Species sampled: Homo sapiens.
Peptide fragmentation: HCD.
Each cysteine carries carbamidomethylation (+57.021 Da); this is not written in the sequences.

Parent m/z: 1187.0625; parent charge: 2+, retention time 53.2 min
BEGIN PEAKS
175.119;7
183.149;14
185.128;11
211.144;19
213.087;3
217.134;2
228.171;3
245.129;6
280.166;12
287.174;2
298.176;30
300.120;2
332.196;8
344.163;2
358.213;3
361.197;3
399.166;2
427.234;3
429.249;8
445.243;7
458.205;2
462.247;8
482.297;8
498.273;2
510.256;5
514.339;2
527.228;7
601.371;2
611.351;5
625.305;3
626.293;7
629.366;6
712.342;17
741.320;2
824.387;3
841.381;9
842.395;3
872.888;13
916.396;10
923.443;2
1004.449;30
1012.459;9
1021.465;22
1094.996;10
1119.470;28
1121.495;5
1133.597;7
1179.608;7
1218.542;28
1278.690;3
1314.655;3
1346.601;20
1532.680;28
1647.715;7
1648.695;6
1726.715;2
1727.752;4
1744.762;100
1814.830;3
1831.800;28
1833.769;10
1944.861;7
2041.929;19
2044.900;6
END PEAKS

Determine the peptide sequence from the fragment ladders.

Converting the precursor at m/z 1187.0625 (2+) to neutral mass gives 2372.110 Da.

From the C-terminus, the y series, with water plus one proton (19.018) as its origin:
y1 175.119: +156.101 = R
y2 361.197: +186.078 = W
y3 462.247: +101.050 = T
y4 625.305: +163.058 = Y
y5 712.342: +87.037 = S
y6 841.381: +129.039 = E
y7 1004.449: +163.068 = Y
y8 1119.470: +115.021 = D
y9 1218.542: +99.072 = V
y10 1346.601: +128.059 = Q
y11 1532.680: +186.079 = W
y12 1647.715: +115.035 = D
y13 1744.762: +97.047 = P
y14 1831.800: +87.038 = S
y16 2041.929: +210.129 = tentatively L/I + P, order unknown
Delta mass, final y ion to intact peptide (MH+): 331.19 = an unread stretch

b series from the N-terminal end, starting value H+ (1.007):
b2 185.128: +184.121 = tentatively A + L/I, order unknown
b3 332.196: +147.068 = F
b4 429.249: +97.053 = P
b6 629.366: +200.117 = tentatively L/I + S, or T + V, order unknown

Given the precursor mass, the b ion at 429.249 and the y ion at 1831.800 break bonds that are 113.08 apart: L/I

Sequence with mass gaps: (184.121 Da)FPLSPDWQVDYESYTWR. L stands for leucine or isoleucine, which have the same mass.

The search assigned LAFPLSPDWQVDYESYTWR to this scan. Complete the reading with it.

Gap 184.121 -> LA (184.121)
Its calculated mass is 2372.111 Da, and the precursor gives 2372.110.

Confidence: very high
Annotated peaks:
| m/z | ion |
|---|---|
| 1744.762 | y13 |
| 1004.449 | y7 |
| 298.176 | internal PLS |
| 1831.800 | y14 |
| 1119.470 | y8 |
| 1218.542 | y9 |
| 1532.680 | y11 |
| 1021.465 | y16++ |
| 1346.601 | y10 |
| 2041.929 | y16 |
| 211.144 | internal PL |
| 712.342 | y5 |
| 183.149 | internal PL-CO |
| 872.888 | y13++ |
| 280.166 | internal PLS-H2O |
| 185.128 | b2 |
| 1094.996 | y17++ |
| 916.396 | y14++ |
| 841.381 | y6 |
| 1012.459 | y16-H2O++ |
| 429.249 | b4 |
| 332.196 | b3 |
| 462.247 | y3 |
| 445.243 | internal FPLS |
| 1944.861 | y15 |
| 175.119 | y1 |
| 527.228 | internal PDWQ |
| 1647.715 | y12 |
| 626.293 | internal PDWQV |
| 245.129 | internal FP |
| 629.366 | b6 |
| 510.256 | internal PLSPD |
| 611.351 | b6-H2O |
| 1727.752 | y13-NH3 |
| 625.305 | y4 |
| 358.213 | internal FPL |
| 361.197 | y2 |
| 213.087 | internal PD |
| 399.166 | internal PDW |
| 300.120 | internal SPD |
| 741.320 | internal PDWQVD |
| 601.371 | a6 |
| 217.134 | internal FP-CO |